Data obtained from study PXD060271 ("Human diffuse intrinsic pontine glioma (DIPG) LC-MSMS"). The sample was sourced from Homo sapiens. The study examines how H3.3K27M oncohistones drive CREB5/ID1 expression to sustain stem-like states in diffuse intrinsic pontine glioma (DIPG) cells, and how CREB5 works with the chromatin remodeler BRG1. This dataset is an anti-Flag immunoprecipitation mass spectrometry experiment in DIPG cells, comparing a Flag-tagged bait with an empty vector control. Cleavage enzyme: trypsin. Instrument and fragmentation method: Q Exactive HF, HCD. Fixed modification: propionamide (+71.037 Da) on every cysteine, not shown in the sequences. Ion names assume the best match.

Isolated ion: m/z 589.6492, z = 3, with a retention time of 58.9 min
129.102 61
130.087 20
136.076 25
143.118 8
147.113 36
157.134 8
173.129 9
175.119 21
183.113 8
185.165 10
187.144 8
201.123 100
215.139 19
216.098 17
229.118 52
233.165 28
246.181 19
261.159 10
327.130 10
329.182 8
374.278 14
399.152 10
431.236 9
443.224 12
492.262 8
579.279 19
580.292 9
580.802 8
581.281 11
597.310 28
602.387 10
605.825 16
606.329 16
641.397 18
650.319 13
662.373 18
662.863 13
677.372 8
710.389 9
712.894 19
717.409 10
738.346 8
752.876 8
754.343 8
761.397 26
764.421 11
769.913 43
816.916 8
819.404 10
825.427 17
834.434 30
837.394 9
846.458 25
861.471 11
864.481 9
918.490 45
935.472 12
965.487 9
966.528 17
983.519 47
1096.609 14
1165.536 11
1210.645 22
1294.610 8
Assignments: [(147.113, "y1 +K"), (246.181, "y2 +V"), (374.278, "y3 +K"), (602.387, "y5 +LD"), (717.409, "y6 +D"), (846.458, "y7 +E"), (983.519, "y8 +H"), (492.262, "y8++"), (1096.609, "y9 +I"), (1210.645, "y10 +N"), (605.825, "y10++"), (662.373, "y11++ +L"), (712.894, "y12++ +T"), (769.913, "y13++ +N"), (834.434, "y14++ +E"), (229.118, "b2 +VE"), (129.102, "y1-H2O"), (130.087, "y1-NH3"), (597.310, "y10-NH3++"), (761.397, "y13-NH3++"), (825.427, "y14-H2O++"), (752.876, "b13-NH3++"), (201.123, "a2"), (187.144, "int. TL-CO"), (215.139, "int. TL"), (216.098, "int. NT"), (329.182, "int. NTL"), (443.224, "int. NTLN"), (606.329, "y10++ isotope")]
Interpretation: VENTLNIHEDLDKVK (very strong)
Modified residues: none; Chemical formula: C76H127N21O27; Theoretical neutral mass: 1765.9210 Da; Error: +2.7 ppm; Intensity explained: 62%; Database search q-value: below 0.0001; Organism: Homo sapiens; Measured neutral mass: 1765.926 Da; Order taken from the database: L11-D12